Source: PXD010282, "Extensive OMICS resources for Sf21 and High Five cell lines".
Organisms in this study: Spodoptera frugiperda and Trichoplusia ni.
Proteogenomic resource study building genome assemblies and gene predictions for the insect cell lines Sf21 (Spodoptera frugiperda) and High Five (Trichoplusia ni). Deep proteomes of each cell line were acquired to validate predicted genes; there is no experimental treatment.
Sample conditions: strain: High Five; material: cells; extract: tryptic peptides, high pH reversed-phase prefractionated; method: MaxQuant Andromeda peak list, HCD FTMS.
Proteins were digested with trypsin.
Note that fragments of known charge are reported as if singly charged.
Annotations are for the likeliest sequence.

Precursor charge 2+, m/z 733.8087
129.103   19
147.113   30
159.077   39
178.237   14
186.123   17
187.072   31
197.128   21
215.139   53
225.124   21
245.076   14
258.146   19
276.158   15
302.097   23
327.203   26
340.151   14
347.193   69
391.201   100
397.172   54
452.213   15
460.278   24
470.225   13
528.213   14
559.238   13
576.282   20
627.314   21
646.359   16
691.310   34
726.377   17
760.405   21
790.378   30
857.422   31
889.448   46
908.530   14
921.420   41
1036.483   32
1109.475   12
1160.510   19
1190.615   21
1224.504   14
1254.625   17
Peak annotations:
y1-H2O+ 129.10
y1+ 147.11
a2+ 159.08
b2+ 187.07
y2-H2O+ 258.15
y2+ 276.16
b3+ 302.10
y3+ 347.19
y4+ 460.28
y5+ 646.36
y6+ 760.41
y7+ 889.45
y8+ 1036.48
Putative peptide: DADEM[Oxidation]ENWIAEK [high]
Mods: oxidation on M5; Explained intensity: 36%; Cleavages seen: 10 of 11; Measured neutral mass: 1465.603 Da